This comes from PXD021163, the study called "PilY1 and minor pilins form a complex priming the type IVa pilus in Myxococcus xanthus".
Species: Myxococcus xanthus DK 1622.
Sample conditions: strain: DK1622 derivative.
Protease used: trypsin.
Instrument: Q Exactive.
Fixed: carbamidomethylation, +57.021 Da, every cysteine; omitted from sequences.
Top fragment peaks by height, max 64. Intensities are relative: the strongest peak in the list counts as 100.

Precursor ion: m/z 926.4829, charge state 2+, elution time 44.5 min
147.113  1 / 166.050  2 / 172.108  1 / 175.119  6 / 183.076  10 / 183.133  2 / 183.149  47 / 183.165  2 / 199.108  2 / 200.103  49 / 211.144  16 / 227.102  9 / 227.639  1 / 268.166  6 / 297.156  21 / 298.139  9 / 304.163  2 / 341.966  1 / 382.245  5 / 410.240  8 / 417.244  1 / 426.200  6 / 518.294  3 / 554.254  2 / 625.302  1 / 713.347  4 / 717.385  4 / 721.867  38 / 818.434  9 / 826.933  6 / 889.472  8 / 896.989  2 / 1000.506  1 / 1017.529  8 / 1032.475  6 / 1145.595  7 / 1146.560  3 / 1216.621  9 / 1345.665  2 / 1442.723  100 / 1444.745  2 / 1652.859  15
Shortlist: {"AQPIPEAQQATAQTLER": "almost certain"}
Molecular formula: C78H130N24O28; Matched intensity: 93%; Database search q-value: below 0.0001; Source protein: Aminopeptidase (MXAN_6822, Q1CXD4); Taxon: Myxococcus xanthus
Marked peaks: 175.119: y(1), 304.163: y(2), 417.244: y(3), 518.294: y(4), 717.385: y(6), 818.434: y(7), 889.472: y(8), 1017.529: y(9), 1145.595: y(10), 1216.621: y(11), 1345.665: y(12), 1442.723: y(13), 721.867: y(13) 2+, 1652.859: y(15), 826.933: y(15) 2+, 200.103: b(2), 297.156: b(3), 410.240: b(4), 1000.506: y(9)-NH3, 713.347: y(13)-NH3 2+, 183.076: b(2)-NH3, 172.108: a(2), 382.245: a(4), 183.149: internal PI-CO, 199.108: internal PE-CO, 211.144: internal PI, 227.102: internal PE, 298.139: internal PEA, 426.200: internal PEAQ, 554.254: internal PEAQQ